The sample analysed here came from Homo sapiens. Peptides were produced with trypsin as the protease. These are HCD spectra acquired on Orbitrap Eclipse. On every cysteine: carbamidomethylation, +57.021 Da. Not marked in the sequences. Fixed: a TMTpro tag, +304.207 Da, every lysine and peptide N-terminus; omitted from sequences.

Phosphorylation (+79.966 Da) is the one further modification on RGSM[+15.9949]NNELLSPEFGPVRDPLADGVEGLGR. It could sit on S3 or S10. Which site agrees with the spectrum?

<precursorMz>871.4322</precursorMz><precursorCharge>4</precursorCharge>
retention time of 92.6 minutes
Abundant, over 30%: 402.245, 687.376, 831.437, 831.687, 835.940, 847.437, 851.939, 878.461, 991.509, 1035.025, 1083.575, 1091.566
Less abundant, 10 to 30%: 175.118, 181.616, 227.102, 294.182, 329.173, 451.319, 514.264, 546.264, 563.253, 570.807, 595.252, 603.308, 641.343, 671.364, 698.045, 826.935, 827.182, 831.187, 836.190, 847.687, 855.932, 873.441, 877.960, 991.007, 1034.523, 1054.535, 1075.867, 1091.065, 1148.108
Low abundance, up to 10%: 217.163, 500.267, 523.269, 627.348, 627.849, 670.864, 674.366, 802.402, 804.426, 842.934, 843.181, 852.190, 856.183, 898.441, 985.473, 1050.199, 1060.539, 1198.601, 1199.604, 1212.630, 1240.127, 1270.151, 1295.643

The modification must be on S3, not on S10, to fit b7^2 at 595.252, y20^2 at 1034.523 and y21^2 at 1091.065. The location is S3: RGS[+79.9663]M[+15.9949]NNELLSPEFGPVRDPLADGVEGLGR.

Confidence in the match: 99%
Annotated peaks: 175.118 y1; 294.182 b3-H3PO4^2; 402.245 y4; 514.264 y5-NH3; 546.264 b7-H3PO4^2; 595.252 b7^2; 687.376 y7; 802.402 y8; 804.426 y16^2; 873.441 y9; 877.960 y17^2; 878.461 y17^2 isotope; 991.007 y19^2; 1034.523 y20^2; 1035.025 y20^2 isotope; 1083.575 y11; 1091.065 y21^2; 1091.566 y21^2 isotope; 1198.601 y12; 1199.604 y12 isotope